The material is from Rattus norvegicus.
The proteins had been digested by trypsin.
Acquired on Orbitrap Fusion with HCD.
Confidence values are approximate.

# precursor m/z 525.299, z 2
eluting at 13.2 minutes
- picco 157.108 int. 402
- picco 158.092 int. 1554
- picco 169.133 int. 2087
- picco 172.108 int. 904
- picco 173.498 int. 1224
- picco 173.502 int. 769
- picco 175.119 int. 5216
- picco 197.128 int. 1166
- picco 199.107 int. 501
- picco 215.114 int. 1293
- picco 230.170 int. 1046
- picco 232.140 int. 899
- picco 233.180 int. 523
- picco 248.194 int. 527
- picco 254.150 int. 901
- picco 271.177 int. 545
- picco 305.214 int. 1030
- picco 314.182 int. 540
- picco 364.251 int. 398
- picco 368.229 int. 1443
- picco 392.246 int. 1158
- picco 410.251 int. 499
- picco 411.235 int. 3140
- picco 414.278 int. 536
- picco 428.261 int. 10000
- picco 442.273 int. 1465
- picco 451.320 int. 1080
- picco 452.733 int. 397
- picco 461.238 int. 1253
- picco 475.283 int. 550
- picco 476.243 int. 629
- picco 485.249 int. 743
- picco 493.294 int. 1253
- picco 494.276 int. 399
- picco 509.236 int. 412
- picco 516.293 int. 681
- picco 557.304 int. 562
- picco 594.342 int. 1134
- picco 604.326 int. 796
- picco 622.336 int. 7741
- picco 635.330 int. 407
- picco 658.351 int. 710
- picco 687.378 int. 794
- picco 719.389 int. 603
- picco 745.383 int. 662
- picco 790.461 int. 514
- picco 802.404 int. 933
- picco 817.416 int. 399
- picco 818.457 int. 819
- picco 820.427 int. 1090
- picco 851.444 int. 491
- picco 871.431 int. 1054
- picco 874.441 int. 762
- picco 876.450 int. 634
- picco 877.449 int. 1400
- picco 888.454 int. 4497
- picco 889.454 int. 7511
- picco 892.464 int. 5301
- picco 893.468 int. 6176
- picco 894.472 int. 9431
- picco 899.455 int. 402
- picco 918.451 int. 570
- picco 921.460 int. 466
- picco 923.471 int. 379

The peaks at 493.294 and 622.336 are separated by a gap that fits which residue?
Subtraction gives 129.042, which matches the residue mass of glutamate (E) (129.043).

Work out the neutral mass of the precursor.
1048.583 Da, from (m/z − 1.00728) × 2.

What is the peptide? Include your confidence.
  [TMTpro]-STEPVGR [99%]

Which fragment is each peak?
mz,ion
157.108,y1-H2O
158.092,y1-NH3
175.119,y1
215.114,y2-NH3
232.140,y2
254.150,internal PVG
305.214,whole tag
314.182,y3-NH3
364.251,a1
392.246,b1
410.251,y4-H2O
411.235,y4-NH3
428.261,y4
475.283,b2-H2O
493.294,b2
516.293,precursor-H2O++
557.304,y5
594.342,a3
604.326,b3-H2O
622.336,b3
658.351,y6
719.389,b4
790.461,a5
818.457,b5

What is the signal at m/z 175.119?
Ion y1 is the peak at m/z 175.119: the last residue (R), charge 1+.

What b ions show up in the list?
b1, b2, b3, b4 and b5.